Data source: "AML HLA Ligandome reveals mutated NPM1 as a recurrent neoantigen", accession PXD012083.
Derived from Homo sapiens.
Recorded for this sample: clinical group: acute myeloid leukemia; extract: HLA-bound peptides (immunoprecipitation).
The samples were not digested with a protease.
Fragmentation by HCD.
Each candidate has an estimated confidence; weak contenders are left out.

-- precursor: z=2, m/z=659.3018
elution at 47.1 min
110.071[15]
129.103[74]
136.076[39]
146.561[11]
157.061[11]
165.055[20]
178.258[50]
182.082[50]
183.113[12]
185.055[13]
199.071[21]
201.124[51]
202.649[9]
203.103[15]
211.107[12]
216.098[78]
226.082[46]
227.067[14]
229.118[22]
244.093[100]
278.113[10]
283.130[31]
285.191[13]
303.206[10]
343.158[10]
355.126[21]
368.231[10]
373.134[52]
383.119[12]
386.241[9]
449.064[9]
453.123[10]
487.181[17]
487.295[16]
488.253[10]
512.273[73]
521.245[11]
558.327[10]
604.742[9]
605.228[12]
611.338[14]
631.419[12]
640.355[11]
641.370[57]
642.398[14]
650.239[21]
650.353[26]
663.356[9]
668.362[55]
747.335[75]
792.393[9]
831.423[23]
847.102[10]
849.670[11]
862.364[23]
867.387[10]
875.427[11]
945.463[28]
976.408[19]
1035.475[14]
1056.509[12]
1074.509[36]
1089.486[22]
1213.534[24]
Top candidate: NEENYGVKTTY (confident)
Modified residues: none; Formula: C57H84N14O22; Explained intensity: 51%; Bonds covered: 8 of 10; Protein: Ataxin-2-like protein (ATXN2L, Q8WWM7); Organism: Homo sapiens; Neutral mass: 1316.589 Da; Stretches of unproven order: N1-E2, K8-T9
Annotation:
136.076 → immonium Y
182.082 → y1
203.103 → internal TT
216.098 → a2
226.082 → b2-H2O
227.067 → b2-NH3
244.093 → b2
278.113 → internal NY
283.130 → y2
285.191 → internal GVK
355.126 → b3-H2O
373.134 → b3
386.241 → internal GVKT
487.181 → b4
512.273 → y4
611.338 → y5
650.239 → b5
650.353 → y6-H2O
668.362 → y6
831.423 → y7
945.463 → y8
1035.475 → b9
1056.509 → y9-H2O
1074.509 → y9